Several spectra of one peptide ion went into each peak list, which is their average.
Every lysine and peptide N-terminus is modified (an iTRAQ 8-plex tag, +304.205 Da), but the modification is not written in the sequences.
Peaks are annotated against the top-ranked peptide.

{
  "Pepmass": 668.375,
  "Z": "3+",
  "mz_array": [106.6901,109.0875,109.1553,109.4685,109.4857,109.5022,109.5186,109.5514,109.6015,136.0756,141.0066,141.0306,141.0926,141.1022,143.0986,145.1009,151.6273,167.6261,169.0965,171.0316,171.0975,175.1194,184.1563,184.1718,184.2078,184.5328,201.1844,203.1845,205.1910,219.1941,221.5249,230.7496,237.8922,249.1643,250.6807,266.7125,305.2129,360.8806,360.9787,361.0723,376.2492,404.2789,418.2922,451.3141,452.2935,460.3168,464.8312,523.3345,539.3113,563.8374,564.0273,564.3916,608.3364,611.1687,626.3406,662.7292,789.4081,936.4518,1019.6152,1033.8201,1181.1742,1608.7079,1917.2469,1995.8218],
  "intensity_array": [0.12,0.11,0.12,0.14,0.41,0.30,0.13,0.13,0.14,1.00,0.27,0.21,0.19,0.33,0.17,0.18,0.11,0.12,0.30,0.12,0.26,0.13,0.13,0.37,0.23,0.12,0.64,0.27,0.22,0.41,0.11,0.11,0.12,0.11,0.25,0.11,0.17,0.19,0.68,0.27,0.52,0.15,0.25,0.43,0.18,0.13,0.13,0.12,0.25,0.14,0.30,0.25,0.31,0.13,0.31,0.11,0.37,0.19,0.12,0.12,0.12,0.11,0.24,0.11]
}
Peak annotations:
136.0756,imm(Y)
376.2492,b1
451.3141,y1
789.4081,b4
608.3364,b3-H2O
626.3406,b3
539.3113,b2
564.3916,y2
936.4518,b5
305.2129,cleaved tag
Peptide call: AYSYFPAATYLK (prob. 99%)
Share of listed intensity explained: 26%
Protein: EP1-like glycoprotein 2 (At1g78830, Q9ZVA2)
Residues: 305-316
Protein's organism: Arabidopsis thaliana
Order taken from the database: P6-Y10

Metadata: The sample was taken from Arabidopsis thaliana. Fragment ions were generated by HCD.